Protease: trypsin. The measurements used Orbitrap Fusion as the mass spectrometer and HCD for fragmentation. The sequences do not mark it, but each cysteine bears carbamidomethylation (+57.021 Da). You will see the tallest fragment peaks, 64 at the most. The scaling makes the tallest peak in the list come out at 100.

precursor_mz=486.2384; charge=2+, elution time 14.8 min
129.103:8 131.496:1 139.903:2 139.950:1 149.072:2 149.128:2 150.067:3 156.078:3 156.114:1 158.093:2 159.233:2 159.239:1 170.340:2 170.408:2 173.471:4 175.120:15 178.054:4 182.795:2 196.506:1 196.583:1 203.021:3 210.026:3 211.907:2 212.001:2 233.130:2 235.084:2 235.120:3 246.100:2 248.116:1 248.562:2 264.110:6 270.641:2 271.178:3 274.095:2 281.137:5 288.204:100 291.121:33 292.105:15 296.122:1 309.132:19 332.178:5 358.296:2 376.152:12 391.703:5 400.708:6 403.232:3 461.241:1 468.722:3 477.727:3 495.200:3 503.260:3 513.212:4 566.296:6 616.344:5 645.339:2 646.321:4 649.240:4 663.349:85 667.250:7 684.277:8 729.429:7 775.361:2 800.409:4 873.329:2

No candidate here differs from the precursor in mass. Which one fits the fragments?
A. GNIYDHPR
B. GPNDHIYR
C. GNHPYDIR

Answer: C
Matched b and y fragment ions: 3 for A, 1 for B and 10 for C.

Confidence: 99%
Peak assignments:
y1	175.12
y2	288.20
y3	403.23
y4	566.30
y5	663.35
y5++	332.18
y6	800.41
y6++	400.71
b3	309.13
b6	684.28
y1-NH3	158.09
y2-NH3	271.18
y5-H2O	645.34
y5-NH3	646.32
y6-H2O++	391.70
b3-H2O	291.12
b3-NH3	292.11
b6-NH3	667.25
a3	281.14
prec-NH3++	477.73
internal HP	235.12
internal PYD	376.15
internal HPYD	513.21